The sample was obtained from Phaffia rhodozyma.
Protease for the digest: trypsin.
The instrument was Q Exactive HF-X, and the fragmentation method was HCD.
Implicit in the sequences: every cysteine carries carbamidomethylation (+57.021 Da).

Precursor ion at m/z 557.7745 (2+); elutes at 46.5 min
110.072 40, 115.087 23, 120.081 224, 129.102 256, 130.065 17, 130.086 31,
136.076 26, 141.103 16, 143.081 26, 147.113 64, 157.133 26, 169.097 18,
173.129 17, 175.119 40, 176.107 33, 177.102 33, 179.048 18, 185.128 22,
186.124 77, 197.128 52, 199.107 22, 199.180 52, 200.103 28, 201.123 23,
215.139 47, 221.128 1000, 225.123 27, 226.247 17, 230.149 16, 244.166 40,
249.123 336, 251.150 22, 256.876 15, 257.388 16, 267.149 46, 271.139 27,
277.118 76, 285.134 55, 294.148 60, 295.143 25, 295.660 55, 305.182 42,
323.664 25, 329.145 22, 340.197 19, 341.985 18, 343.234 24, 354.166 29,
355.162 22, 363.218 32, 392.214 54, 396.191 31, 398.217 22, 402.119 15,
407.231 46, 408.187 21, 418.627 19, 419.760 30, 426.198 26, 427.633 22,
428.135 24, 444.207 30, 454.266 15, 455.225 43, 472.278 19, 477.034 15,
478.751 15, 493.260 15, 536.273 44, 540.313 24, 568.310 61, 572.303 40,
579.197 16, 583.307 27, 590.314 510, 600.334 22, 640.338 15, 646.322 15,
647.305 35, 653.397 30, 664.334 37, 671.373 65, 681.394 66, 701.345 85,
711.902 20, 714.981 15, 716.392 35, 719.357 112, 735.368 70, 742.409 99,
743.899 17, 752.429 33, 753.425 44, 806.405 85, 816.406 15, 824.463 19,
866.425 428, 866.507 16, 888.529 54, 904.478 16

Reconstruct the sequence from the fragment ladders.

Taking the precursor at m/z 557.7745 with its charge of 2+, we get a neutral mass of 1113.534 Da.

y ladder as read from the C-terminus, with water plus a proton (19.018) as the base:
y1 147.113: +128.095 = K
y3 305.182: +158.069 = a gap that could be A + S, or G + T
y4 392.214: +87.032 = S
y5 493.260: +101.046 = T
y6 590.314: +97.054 = P
y7 719.357: +129.043 = E
y8 866.425: +147.068 = F
Last y -> MH+ (whole peptide): 248.12 = a gap that could be F + T

b series from the N-terminal end, starting value H+ (1.007):
b2 249.123: +248.116 = a gap that could be F + T
b3 396.191: +147.068 = F

Partial sequence: {248.116}FEPTS{158.069}K.

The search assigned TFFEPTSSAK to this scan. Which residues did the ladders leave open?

The gap of 248.116 is TF, calculated 248.116.
The gap of 158.069 is SA, calculated 158.069.
Calculated mass 1113.534 Da; observed 1113.534 Da.

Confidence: secure
Peak labels: {"120.08": "immonium F", "129.10": "y1-H2O+", "130.09": "y1-NH3+", "147.11": "y1+", "199.11": "internal-PT", "201.12": "y2-NH3+", "221.13": "a2+", "249.12": "b2+", "267.15": "internal-FF-CO", "277.12": "internal-FE", "295.14": "internal-FF", "295.66": "y6++", "305.18": "y3+", "392.21": "y4+", "396.19": "b3+", "444.21": "internal-PTSSA", "493.26": "y5+", "572.30": "y6-H2O+", "590.31": "y6+", "701.35": "y7-H2O+", "719.36": "y7+", "866.43": "y8+"}